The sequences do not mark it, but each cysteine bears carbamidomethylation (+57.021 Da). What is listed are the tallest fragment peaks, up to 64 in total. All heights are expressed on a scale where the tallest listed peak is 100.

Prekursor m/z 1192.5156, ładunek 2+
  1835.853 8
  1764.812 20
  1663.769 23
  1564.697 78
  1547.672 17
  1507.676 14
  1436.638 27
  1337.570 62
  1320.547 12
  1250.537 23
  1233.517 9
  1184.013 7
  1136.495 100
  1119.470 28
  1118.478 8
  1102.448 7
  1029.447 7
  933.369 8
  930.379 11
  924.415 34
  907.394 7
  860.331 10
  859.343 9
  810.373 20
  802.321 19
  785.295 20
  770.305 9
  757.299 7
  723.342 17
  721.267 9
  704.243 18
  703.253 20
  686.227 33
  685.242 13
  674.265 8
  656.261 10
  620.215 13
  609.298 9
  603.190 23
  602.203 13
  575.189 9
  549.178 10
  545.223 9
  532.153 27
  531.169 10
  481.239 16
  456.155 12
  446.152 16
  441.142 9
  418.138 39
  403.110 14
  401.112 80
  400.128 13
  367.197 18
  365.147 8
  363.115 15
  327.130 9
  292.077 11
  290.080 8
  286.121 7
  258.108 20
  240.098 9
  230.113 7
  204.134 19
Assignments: y2 (204.134), y3 (367.197), y4 (481.239), y5 (609.298), y6 (723.342), y7 (810.373), y8 (924.415), y10 (1136.495), y11 (1250.537), y12 (1337.570), y13 (1436.638), y14 (1507.676), y15 (1564.697), y16 (1663.769), y17 (1764.812), y18 (1835.853), b2 (258.108), b3 (418.138), b4 (549.178), b5 (620.215), b6 (721.267), y8-NH3 (907.394), y10-H2O (1118.478), y10-NH3 (1119.470), y11-NH3 (1233.517), y12-NH3 (1320.547), y15-NH3 (1547.672), b2-H2O (240.098), b3-H2O (400.128), b3-NH3 (401.112), b4-H2O (531.169), b4-NH3 (532.153), b5-H2O (602.203), b5-NH3 (603.190), b6-H2O (703.253), b6-NH3 (704.243), b7-H2O (802.321), b8-H2O (859.343), b8-NH3 (860.331), b9-H2O (930.379), b10-H2O (1029.447), a2 (230.113), internal EC (290.080), internal CM (292.077), internal NPD (327.130), internal CMA (363.115), internal PDNSNQ (656.261)
Match: QECMATVGAVSNPDNSNQNYGK
P(correct): 0.99
Mods: only the fixed ones
Molecular formula: C95H150N30O38S2
Precursor mass error: -0.1 ppm
Protein match: Large ribosomal subunit protein uL2 (rplB, Q5LW59)
Position in protein: 186-207

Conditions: Organisms in this study: Alteromonas macleodii and Ruegeria pomeroyi DSS-3. Experimental condition: strain: DSS-3; material: cells; medium: glucose + acetate. Protease: trypsin. Spectrometer: Orbitrap Fusion.